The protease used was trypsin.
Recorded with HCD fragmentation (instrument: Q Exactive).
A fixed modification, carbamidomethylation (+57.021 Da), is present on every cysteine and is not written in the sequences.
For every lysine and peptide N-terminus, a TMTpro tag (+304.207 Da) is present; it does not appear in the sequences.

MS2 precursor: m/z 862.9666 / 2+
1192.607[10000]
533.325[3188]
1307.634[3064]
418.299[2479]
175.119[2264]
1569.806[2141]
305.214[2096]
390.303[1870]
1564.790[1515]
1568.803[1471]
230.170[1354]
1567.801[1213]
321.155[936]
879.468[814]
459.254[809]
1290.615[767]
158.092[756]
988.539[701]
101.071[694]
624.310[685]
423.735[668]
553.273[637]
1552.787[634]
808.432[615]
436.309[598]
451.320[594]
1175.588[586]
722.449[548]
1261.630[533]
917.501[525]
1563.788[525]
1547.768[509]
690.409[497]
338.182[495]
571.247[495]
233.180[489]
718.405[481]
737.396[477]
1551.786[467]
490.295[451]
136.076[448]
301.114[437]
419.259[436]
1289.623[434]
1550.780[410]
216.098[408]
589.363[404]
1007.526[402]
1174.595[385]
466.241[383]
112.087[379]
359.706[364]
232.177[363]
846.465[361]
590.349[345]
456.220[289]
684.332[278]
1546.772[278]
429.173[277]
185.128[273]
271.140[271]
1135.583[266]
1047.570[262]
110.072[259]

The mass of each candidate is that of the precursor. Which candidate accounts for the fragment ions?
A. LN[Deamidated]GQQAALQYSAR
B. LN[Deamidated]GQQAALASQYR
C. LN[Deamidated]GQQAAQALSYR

Choose B, LN[Deamidated]GQQAALASQYR.

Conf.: very strong
Identified fragments: y1 = 175.119, y2 = 338.182, y3 = 466.241, y4 = 553.273, y5 = 624.310, y6 = 737.396, y7 = 808.432, y8 = 879.468, y9 = 1007.526, y10 = 1135.583, y11 = 1192.607, y12 = 1307.634, b1 = 418.299, b2 = 533.325, b3 = 590.349, b4 = 718.405, b5 = 846.465, b6 = 917.501, b7 = 988.539, y1-NH3 = 158.092, y2-NH3 = 321.155, y11-H2O = 1174.595, y11-NH3 = 1175.588, y12-H2O = 1289.623, y12-NH3 = 1290.615, a1 = 390.303, a4 = 690.409, internal AL = 185.128, internal SQ = 216.098, internal QAA = 271.140, internal N[Deamidated]GQ = 301.114, internal N[Deamidated]GQQ = 429.173, imm. Q = 101.071, imm. R-NH3 = 112.087, imm. Y = 136.076, cleaved tag = 305.214